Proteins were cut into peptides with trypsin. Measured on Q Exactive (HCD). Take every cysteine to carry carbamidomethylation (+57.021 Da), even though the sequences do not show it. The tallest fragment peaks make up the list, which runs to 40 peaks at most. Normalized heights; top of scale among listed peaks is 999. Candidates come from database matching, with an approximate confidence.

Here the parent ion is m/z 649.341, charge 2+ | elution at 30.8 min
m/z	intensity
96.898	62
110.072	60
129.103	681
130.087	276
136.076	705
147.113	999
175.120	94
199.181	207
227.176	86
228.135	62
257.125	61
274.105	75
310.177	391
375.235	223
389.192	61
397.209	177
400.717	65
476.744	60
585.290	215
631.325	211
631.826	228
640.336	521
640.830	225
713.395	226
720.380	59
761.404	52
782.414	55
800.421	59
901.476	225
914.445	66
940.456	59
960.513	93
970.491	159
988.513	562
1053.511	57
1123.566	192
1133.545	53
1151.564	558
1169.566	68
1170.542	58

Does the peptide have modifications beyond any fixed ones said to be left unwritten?
Nope.

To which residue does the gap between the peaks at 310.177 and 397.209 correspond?
The interval measures 87.032 and matches serine (S), residue mass 87.032.

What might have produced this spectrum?
VQRLSESTSYK
Match probability: 99%
Other possibilities: none

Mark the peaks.
m/z 147.113: y1
m/z 310.177: y2
m/z 397.209: y3
m/z 585.290: y5
m/z 914.445: y8
m/z 228.135: b2
m/z 713.395: b6
m/z 800.421: b7
m/z 400.717: b7 2+
m/z 901.476: b8
m/z 988.513: b9
m/z 1151.564: b10
m/z 129.103: y1-H2O
m/z 130.087: y1-NH3
m/z 782.414: b7-H2O
m/z 970.491: b9-H2O
m/z 960.513: a9
m/z 640.336: precursor-H2O 2+
m/z 640.830: precursor-NH3 2+
m/z 136.076: immonium Y

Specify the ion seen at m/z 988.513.
The peak at m/z 988.513 comes from b9, that is, the first 9 residues (VQRLSESTS), charge 1+.

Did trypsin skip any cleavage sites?
1 left uncut: after R3.